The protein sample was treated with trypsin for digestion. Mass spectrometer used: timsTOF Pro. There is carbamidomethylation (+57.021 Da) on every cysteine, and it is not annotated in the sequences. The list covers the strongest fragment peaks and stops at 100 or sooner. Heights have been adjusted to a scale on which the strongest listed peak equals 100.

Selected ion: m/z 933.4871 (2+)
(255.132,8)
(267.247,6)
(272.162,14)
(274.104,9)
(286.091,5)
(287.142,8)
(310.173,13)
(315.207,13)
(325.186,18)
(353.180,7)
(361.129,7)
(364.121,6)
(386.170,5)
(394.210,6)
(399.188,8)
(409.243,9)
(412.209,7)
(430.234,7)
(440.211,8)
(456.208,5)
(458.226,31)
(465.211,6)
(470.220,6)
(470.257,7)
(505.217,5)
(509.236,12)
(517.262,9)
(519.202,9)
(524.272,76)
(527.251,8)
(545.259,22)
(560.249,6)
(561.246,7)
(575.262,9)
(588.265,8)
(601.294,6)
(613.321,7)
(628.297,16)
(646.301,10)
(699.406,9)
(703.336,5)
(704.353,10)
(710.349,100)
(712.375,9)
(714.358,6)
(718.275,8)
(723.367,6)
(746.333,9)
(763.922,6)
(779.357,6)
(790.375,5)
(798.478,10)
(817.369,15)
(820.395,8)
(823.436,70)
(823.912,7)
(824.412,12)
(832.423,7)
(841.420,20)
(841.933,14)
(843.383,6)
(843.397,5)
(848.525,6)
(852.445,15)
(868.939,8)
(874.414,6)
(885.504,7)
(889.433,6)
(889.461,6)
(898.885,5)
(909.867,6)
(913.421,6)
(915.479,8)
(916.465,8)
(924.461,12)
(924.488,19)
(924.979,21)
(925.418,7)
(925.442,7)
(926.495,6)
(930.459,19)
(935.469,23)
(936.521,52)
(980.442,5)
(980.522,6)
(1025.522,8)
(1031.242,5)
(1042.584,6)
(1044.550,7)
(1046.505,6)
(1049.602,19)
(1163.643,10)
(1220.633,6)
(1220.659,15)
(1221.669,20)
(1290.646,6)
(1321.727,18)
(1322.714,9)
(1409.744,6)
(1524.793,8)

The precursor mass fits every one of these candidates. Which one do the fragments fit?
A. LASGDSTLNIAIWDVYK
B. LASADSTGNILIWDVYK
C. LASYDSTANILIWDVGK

Answer: B
Ion types: b and y; matched: 7 for A, 18 for B and 2 for C.

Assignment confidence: 99%
Fragment ions: b3 272.162 | internal SAD 274.104 | y2 310.173 | b4-18 325.186 | y3 409.243 | b5-18 440.211 | b5 458.226 | a6 517.262 | y4 524.272 | b6-18 527.251 | b6 545.259 | b7-18 628.297 | b7 646.301 | b8 703.336 | y5 710.349 | b9 817.369 | y6 823.436 | y15-18^2 832.423 | y15^2 841.420 | b10-17 913.421 | prec-18^2 924.488 | prec-17^2 924.979 | b10 930.459 | y7 936.521 | b11-18 1025.522 | y8 1049.602 | y9 1163.643 | y10 1220.659 | y10+i 1221.669 | y11 1321.727